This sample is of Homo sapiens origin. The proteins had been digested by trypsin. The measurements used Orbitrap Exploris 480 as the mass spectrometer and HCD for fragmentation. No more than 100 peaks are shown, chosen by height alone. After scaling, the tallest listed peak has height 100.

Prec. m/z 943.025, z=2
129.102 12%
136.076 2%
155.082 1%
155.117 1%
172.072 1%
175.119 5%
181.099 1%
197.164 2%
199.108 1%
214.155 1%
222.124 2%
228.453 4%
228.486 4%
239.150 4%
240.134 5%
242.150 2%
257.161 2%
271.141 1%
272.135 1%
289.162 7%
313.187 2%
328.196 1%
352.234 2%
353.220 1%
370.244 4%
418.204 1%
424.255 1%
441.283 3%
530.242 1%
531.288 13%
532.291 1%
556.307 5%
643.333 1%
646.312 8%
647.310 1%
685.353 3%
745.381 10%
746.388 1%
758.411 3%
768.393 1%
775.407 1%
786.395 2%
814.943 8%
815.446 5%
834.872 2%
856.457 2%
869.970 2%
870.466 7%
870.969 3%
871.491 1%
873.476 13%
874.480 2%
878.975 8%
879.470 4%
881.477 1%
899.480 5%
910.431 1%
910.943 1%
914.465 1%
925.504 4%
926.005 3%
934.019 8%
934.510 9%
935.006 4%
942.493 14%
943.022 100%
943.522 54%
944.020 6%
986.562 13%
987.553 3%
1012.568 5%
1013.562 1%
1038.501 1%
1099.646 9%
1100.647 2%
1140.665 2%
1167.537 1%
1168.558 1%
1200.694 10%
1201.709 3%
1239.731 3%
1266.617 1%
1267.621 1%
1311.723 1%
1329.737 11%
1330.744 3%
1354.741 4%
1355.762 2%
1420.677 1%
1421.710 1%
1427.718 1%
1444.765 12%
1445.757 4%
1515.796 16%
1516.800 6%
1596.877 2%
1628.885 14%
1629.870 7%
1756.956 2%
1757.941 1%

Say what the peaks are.
175.119 y1 +R; 289.162 y2 +N; 418.204 y3 +E; 531.288 y4 +L; 646.312 y5 +D; 745.381 y6 +V; 873.476 y7 +K; 986.562 y8 +L; 1099.646 y9 +L; 1200.694 y10 +T; 1329.737 y11 +E; 1444.765 y12 +D; 1515.796 y13 +A; 758.411 y13++; 1628.885 y14 +L; 814.943 y14++; 1756.956 y15 +Q; 878.975 y15++; 257.161 b2 +KQ; 370.244 b3 +L; 441.283 b4 +A; 556.307 b5 +D; 685.353 b6 +E; 786.395 b7 +T; 899.480 b8 +L; 1012.568 b9 +L; 1140.665 b10 +K; 1239.731 b11 +V; 1354.741 b12 +D; 1596.877 b14 +LE; 272.135 y2-NH3; 856.457 y7-NH3; 1311.723 y11-H2O; 1427.718 y12-NH3; 869.970 y15-H2O++; 870.466 y15-NH3++; 239.150 b2-H2O; 240.134 b2-NH3; 352.234 b3-H2O; 353.220 b3-NH3; 424.255 b4-NH3; 768.393 b7-H2O; 881.477 b8-H2O; 871.491 a8; 934.019 parent-H2O++; 943.022 parent++; 214.155 internal QL-CO; 242.150 internal QL; 313.187 internal QLA; 532.291 y4 iso1; 647.310 y5 iso1; 746.388 y6 iso1; 815.446 y14++ iso1; 870.969 y15-NH3++ iso1; 874.480 y7 iso1; 879.470 y15++ iso1; 943.522 parent++ iso1; 944.020 parent++ iso2; 1100.647 y9 iso1; 1330.744 y11 iso1; 1445.757 y12 iso1; 1516.800 y13 iso1

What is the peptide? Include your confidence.
1. KQLADETLLKVDLENR 99%

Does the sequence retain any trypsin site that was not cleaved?
2, on the C-terminal side of K1 and K10.

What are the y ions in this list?
y1, y2, y3, y4, y5, y6, y7, y8, y9, y10, y11, y12, y13, y14 and y15.

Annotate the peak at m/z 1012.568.
The peak at m/z 1012.568 is assigned to b9, which represents the first 9 residues (KQLADETLL), charge 1+.